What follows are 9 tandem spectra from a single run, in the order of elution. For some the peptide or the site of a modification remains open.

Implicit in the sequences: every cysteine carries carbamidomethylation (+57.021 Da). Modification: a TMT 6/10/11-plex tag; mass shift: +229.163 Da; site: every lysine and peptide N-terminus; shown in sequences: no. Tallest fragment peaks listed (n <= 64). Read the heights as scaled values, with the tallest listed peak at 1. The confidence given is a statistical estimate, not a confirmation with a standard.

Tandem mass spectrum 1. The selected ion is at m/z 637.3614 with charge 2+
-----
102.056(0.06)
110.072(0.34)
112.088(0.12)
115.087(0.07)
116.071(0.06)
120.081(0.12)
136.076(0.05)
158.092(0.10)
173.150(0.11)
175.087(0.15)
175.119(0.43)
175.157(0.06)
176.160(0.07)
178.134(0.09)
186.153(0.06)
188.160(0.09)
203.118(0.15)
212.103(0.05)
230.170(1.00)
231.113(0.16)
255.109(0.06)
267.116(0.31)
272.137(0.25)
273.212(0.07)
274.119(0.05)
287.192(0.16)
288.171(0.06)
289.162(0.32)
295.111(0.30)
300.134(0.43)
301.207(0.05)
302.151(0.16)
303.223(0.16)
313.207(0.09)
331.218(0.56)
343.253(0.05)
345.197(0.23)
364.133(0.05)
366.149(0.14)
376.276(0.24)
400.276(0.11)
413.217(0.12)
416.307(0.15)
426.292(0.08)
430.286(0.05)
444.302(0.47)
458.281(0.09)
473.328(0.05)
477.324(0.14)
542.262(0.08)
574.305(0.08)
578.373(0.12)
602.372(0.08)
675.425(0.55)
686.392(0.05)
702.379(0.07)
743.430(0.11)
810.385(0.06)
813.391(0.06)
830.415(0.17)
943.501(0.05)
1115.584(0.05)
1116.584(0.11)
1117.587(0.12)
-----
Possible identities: {"TIPW(ox)LENR": 0.50, "TIP(ox)WLENR": 0.20, "none of these": 0.30}
These differ only in where the modification sits.
Annotation (top candidate):
y1	175.119
y2	289.162
y6	830.415
y7	943.501
b1	331.218
b2	444.302
b4	743.430
y1-NH3	158.092
y2-NH3	272.137
y6-NH3	813.391
b2-H2O	426.292
a1	303.223
a2	416.307
int IPW(ox)	413.217
int PW(ox)LE	542.262
imm. E	102.056
imm. R-NH3	112.088
intact tag	230.170

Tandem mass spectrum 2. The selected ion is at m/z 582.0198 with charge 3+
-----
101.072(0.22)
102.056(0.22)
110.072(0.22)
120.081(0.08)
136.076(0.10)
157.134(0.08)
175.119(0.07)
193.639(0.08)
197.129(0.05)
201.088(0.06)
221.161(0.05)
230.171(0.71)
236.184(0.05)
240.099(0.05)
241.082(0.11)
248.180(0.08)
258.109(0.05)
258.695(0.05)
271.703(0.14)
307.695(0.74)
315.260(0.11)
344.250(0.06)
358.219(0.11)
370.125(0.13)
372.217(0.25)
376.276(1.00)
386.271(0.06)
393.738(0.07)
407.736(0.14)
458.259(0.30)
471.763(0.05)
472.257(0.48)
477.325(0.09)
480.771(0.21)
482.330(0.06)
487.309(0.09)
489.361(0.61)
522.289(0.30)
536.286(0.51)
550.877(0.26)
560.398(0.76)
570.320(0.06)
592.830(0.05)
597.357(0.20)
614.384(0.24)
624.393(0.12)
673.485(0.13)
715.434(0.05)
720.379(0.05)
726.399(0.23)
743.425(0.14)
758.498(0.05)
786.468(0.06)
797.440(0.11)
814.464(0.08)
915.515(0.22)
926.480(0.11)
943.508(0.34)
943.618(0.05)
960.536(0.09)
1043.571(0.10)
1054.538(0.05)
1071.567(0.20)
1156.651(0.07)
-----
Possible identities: {"RLDEAEQLALK": 0.50, "RLDEAEQIALK": 0.50}
Leucine and isoleucine cannot be told apart here.
Annotation (top candidate):
y1	376.276
y2	489.361
y3	560.398
y4	673.485
b1	386.271
b1²⁺	193.639
b3	614.384
b3²⁺	307.695
b4	743.425
b4²⁺	372.217
b5	814.464
b5²⁺	407.736
b6	943.508
b6²⁺	472.257
b7	1071.567
b7²⁺	536.286
b8²⁺	592.830
b2-NH3	482.330
b3-NH3	597.357
b4-NH3	726.399
b5-NH3	797.440
b6-NH3	926.480
b7-NH3	1054.538
a4	715.434
a5	786.468
a6	915.515
a7	1043.571
int EA	201.088
int EQ-H2O	240.099
int EQ	258.109
imm. Q	101.072
imm. E	102.056
intact tag	230.171

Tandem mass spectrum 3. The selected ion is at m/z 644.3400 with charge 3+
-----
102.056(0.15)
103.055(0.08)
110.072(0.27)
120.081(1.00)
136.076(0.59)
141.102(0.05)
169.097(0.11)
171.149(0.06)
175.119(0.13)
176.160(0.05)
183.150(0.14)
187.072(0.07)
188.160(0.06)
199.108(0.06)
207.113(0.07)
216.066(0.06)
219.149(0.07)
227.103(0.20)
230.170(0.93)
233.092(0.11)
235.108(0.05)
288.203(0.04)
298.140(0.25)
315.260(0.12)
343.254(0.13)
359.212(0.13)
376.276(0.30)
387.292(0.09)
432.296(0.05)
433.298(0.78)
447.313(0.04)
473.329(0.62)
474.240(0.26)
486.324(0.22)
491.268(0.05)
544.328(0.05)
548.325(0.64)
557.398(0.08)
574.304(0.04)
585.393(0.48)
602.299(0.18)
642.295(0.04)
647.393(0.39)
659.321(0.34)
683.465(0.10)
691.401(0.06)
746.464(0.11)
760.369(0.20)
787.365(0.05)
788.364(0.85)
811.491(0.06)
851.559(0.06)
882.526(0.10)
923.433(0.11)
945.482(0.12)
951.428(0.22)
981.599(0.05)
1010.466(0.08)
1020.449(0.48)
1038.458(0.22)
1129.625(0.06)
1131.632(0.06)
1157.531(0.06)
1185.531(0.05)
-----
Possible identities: {"EDQGEYSFVVDGK": 0.90}
Order not fixed by the main ion series: none
Annotation:
y1	376.276
y2	433.298
y3	548.325
y4	647.393
y5	746.464
b1	359.212
b2	474.240
b3	602.299
b4	659.321
b5	788.364
b6	951.428
b7	1038.458
b8	1185.531
b4-NH3	642.295
b7-H2O	1020.449
a3	574.304
a5	760.369
a6	923.433
a7	1010.466
a8	1157.531
int GE	187.072
int SF-CO	207.113
int SF	235.108
imm. E	102.056
imm. F	120.081
imm. Y	136.076
intact tag	230.170

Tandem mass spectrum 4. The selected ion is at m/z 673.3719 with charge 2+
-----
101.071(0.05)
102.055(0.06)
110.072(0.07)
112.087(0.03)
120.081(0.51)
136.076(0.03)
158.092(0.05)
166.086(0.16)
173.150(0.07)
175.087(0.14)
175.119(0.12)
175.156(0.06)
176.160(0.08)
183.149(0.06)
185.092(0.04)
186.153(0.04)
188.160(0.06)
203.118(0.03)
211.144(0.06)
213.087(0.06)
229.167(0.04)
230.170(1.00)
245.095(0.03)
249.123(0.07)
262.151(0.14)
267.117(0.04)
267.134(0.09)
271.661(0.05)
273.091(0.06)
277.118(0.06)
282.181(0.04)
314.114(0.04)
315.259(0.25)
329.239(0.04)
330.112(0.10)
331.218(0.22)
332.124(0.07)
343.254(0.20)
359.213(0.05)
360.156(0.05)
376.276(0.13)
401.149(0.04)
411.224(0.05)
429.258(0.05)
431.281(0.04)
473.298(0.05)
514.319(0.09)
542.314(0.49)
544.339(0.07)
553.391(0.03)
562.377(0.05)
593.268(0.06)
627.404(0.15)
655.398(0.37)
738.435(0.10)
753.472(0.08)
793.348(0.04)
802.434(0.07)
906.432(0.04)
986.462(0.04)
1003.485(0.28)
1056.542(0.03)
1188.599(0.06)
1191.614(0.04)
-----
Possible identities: {"IPLAEW(ox)ESR": 0.75, "none of these": 0.25}
Annotation:
y1	175.119
y2	262.151
y4	593.268
y6	793.348
y7	906.432
y8	1003.485
b1	343.254
b3	553.391
b5	753.472
y1-NH3	158.092
y8-NH3	986.462
a1	315.259
imm. E	102.055
imm. R-NH3	112.087
intact tag	230.170

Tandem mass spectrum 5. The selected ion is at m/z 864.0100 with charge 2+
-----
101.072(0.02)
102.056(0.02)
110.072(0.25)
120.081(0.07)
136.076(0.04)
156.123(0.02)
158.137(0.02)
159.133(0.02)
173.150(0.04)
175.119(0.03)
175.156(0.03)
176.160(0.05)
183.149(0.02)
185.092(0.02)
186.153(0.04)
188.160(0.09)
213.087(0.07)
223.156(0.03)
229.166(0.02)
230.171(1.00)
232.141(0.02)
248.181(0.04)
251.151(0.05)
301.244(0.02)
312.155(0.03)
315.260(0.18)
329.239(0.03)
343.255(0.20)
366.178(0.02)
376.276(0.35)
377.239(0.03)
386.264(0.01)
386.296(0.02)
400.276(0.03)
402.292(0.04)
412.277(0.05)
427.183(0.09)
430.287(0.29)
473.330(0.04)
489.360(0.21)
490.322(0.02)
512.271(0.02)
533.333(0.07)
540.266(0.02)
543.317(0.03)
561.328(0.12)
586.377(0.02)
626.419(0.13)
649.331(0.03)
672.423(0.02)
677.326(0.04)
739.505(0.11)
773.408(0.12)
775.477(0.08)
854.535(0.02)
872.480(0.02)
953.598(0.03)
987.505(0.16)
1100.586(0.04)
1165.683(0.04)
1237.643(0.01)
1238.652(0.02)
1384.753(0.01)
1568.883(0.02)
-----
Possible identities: {"ISMPDVDLHIK with an M+1 precursor": 0.50, "ISMPDVDLHLK with an M+1 precursor": 0.50}
Leucine and isoleucine cannot be told apart here.
Annotation (top candidate):
y1	376.276
y2	489.360
y3	626.419
y4	739.505
y5	854.535
y6	953.598
y8	1165.683
b1	343.255
b2	430.287
b3	561.328
b5	773.408
b6	872.480
b7	987.505
b8	1100.586
b9	1237.643
b2-H2O	412.277
b3-H2O	543.317
a1	315.260
a2	402.292
a3	533.333
int PD-CO	185.092
int PD	213.087
int LH-CO	223.156
int LH	251.151
int PDV	312.155
int DLH	366.178
int PDVD	427.183
int PDVDL	540.266
int PDVDLH	677.326
imm. H	110.072
intact tag	230.171
b9 13C	1238.652

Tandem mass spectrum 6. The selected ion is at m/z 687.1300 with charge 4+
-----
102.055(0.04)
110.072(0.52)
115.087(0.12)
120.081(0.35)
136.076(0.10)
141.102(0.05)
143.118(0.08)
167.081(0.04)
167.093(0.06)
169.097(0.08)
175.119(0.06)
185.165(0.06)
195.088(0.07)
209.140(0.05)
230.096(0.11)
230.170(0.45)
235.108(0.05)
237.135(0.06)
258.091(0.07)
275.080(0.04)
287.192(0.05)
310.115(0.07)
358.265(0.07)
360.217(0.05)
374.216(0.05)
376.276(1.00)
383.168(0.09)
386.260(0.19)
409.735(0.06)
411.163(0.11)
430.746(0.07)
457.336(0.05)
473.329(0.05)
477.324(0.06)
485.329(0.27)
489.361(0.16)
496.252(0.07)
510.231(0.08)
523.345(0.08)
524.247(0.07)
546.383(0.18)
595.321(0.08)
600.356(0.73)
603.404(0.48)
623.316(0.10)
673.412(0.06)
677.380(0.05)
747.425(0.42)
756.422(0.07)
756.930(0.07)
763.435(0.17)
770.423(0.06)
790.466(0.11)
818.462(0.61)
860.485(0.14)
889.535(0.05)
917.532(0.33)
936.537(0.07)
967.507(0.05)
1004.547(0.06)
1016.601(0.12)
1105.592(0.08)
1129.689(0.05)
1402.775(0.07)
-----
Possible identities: {"GVVN(deam)FAVVITDGHVTGSPCGGIK with an M+2 precursor": 0.90}
Order not fixed by the main ion series: T10-G12, G16-S17
Annotation:
y1	376.276
y2	489.361
y3	546.383
y4	603.404
y5	763.435
y6	860.485
y6²⁺	430.746
y8	1004.547
y9	1105.592
b1	287.192
b2	386.260
b3	485.329
b4	600.356
b5	747.425
b6	818.462
b7	917.532
b8	1016.601
b9	1129.689
b12	1402.775
b13²⁺	770.423
a2	358.265
a3	457.336
a6	790.466
a7	889.535
int GH-CO	167.093
int GH	195.088
int HV-CO	209.140
int PC-CO	230.096
int HV	237.135
int PC	258.091
int CGG	275.080
int DGH	310.115
int TDGH	411.163
imm. H	110.072
imm. F	120.081
intact tag	230.170

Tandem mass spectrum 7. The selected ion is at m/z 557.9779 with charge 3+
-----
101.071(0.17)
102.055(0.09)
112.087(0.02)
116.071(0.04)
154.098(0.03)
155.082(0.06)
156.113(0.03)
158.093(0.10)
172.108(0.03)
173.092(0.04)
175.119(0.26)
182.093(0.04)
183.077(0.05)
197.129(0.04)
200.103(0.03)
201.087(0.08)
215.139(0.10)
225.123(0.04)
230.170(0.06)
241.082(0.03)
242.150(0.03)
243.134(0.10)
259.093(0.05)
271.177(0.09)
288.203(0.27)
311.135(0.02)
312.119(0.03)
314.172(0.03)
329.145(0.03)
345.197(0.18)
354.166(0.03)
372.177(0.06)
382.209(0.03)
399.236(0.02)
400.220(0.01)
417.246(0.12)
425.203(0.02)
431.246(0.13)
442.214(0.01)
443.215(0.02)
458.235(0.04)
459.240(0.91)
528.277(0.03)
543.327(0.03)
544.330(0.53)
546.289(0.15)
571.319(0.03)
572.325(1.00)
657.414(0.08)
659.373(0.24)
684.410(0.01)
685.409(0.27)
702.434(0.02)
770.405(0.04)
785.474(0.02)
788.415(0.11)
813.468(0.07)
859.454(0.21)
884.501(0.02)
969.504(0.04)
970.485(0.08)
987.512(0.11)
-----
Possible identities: {"N(deam)NLLQAELEELR": 0.95}
Order not fixed by the main ion series: none
Annotation:
y1	175.119
y2	288.203
y3	417.246
y4	546.289
y5	659.373
y6	788.415
y7	859.454
y8	987.512
b1	345.197
b2	459.240
b3	572.325
b4	685.409
b5	813.468
b6	884.501
y1-NH3	158.093
y2-NH3	271.177
y3-H2O	399.236
y3-NH3	400.220
y4-H2O	528.277
y6-H2O	770.405
y8-H2O	969.504
y8-NH3	970.485
b2-NH3	442.214
a2	431.246
a3	544.330
a4	657.414
a5	785.474
int QA-CO	172.108
int AE-CO	173.092
int AE-H2O	183.077
int QA	200.103
int AE	201.087
int EL-CO	215.139
int EL-H2O	225.123
int EE-H2O	241.082
int LQ	242.150
int EL	243.134
int EE	259.093
int QAE-H2O	311.135
int AEL	314.172
int QAE	329.145
int ELE-H2O	354.166
int ELE	372.177
int AELE	443.215
imm. Q	101.071
imm. E	102.055
imm. R-NH3	112.087
intact tag	230.170

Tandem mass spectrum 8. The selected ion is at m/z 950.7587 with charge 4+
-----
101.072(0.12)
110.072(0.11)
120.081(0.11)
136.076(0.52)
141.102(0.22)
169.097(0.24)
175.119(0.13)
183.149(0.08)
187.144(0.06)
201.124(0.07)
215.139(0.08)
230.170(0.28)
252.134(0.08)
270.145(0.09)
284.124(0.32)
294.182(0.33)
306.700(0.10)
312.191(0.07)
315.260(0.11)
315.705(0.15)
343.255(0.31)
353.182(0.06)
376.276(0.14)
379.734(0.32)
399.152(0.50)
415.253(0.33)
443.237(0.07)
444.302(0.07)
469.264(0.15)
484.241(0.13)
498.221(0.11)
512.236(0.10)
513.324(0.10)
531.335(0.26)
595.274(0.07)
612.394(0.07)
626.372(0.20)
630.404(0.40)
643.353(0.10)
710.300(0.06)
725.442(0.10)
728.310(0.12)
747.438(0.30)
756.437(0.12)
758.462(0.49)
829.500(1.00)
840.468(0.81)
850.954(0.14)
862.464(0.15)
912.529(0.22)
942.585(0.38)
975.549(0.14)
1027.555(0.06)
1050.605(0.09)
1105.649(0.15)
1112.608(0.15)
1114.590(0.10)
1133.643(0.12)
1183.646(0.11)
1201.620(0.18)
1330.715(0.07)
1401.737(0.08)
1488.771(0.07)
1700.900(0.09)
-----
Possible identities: {"ITSVQAIYVPADDLTDPAPATTFAHLDATTVLSR": 0.90}
Order not fixed by the main ion series: V9-A18, P19-T22, A28-S33
Annotation:
y1	175.119
y7	747.438
y8	862.464
y9	975.549
y10	1112.608
y11	1183.646
y12	1330.715
y16	1700.900
y16²⁺	850.954
b1	343.255
b2	444.302
b3	531.335
b4	630.404
b5	758.462
b6	829.500
b7	942.585
b8	1105.649
b3-H2O	513.324
b4-H2O	612.394
a1	315.260
int PA-CO	141.102
int PA	169.097
int LT-CO	187.144
int TV	201.124
int LT	215.139
int PAT-H2O	252.134
int PAT	270.145
int PAD	284.124
int PADD	399.152
int TTVL	415.253
int PADDL	512.236
imm. Q	101.072
imm. H	110.072
imm. F	120.081
imm. Y	136.076
intact tag	230.170

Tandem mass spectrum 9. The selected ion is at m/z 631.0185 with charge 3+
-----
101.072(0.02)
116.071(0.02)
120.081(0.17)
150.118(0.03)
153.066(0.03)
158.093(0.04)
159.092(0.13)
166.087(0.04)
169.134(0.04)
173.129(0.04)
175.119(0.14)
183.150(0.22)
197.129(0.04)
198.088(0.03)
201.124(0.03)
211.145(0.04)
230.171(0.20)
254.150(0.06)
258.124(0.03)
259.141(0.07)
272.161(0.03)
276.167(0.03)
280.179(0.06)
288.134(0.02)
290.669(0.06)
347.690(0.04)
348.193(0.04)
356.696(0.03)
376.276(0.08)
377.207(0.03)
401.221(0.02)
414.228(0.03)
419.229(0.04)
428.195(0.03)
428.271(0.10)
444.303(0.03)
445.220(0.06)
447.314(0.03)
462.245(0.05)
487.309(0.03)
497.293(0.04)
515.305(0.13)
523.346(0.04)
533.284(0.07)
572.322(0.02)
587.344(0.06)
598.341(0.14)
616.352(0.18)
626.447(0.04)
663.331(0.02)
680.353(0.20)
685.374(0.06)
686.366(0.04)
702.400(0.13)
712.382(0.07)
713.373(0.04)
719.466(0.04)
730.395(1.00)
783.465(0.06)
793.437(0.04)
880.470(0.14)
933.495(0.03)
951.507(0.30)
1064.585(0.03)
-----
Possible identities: {"PTSTNPIASIFAWTR": 0.99}
Order not fixed by the main ion series: P1-T2
Annotation:
y1	175.119
y2	276.167
y3	462.245
y4	533.284
y5	680.353
y6	793.437
y7	880.470
y8	951.507
y9	1064.585
b2	428.271
b3	515.305
b4	616.352
b5	730.395
y1-NH3	158.093
y2-NH3	259.141
y3-NH3	445.220
y5-NH3	663.331
y8-H2O	933.495
y10-H2O²⁺	572.322
b3-H2O	497.293
b4-H2O	598.341
b5-H2O	712.382
b5-NH3	713.373
a3	487.309
a5	702.400
int SI-CO	173.129
int PI-CO	183.150
int SI	201.124
int PI	211.145
int IAS-H2O	254.150
int AW	258.124
int IAS	272.161
int WT	288.134
int SIF	348.193
int ASIF	419.229
imm. F	120.081
imm. W	159.092
intact tag	230.171

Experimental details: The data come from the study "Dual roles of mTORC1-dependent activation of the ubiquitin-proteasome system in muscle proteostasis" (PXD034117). This sample is of Mus musculus origin. The sample: material: skeletal muscle. Digested with trypsin. Recorded on Q Exactive HF.